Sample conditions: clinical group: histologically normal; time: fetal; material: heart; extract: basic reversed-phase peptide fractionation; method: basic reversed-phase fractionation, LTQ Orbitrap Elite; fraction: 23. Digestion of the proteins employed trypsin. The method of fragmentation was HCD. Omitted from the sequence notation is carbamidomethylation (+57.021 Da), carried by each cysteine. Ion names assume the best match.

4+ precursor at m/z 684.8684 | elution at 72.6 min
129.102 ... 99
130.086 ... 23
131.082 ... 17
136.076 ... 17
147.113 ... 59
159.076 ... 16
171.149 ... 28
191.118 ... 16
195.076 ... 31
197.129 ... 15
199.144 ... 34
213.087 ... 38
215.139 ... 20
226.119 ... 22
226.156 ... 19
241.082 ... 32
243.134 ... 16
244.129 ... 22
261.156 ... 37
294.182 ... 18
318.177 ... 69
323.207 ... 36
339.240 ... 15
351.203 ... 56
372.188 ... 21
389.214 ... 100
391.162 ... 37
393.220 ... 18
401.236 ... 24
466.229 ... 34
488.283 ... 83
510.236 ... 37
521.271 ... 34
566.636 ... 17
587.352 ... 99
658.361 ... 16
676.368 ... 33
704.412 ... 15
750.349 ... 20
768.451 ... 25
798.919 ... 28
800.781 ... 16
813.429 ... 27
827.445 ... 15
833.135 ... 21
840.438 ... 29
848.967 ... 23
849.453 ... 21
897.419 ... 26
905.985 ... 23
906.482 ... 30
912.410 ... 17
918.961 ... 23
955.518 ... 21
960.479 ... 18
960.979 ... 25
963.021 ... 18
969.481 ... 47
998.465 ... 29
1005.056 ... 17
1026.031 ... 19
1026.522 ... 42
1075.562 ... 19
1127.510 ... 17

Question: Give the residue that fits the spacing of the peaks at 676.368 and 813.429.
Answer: Gap 137.061: histidine (H), residue mass 137.059.

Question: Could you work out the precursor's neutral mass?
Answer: Applying (m/z − 1.00728) × 4 yields 2735.444 Da.

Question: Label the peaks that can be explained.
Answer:
  129.102 y1-H2O
  130.086 y1-NH3
  131.082 y2++
  147.113 y1
  171.149 internal VV-CO
  197.129 internal TI-H2O
  199.144 internal VV
  213.087 a2
  215.139 internal TI
  226.156 internal PK
  241.082 b2
  244.129 y2-NH3
  261.156 y2
  294.182 y6++
  318.177 y3
  323.207 internal PPK
  339.240 internal PKI
  372.188 y4-NH3
  389.214 y4
  488.283 y5
  521.271 b9++
  587.352 y6
  658.361 b6-H2O
  676.368 b6
  704.412 internal PKIHLD
  768.451 y15++
  813.429 b7
  905.985 y17++
  906.482 y17++ isotope
  918.961 b16++
  960.479 b17-H2O++
  960.979 b17-NH3++
  969.481 b17++
  1026.031 b18++
  1075.562 b19++

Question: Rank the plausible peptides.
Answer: [Gln->pyro-Glu]-QEPPKIHLDCPGRIPDTIVVVAGNK, 0.99

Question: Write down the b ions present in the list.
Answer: b2, b6, b7, b9, b16, b17, b18 and b19.

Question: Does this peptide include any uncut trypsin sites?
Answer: 2: after K5 and R13.

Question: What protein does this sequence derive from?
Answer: Myosin-binding protein C, cardiac-type (MYBPC3, Q14896), residues 642 to 666.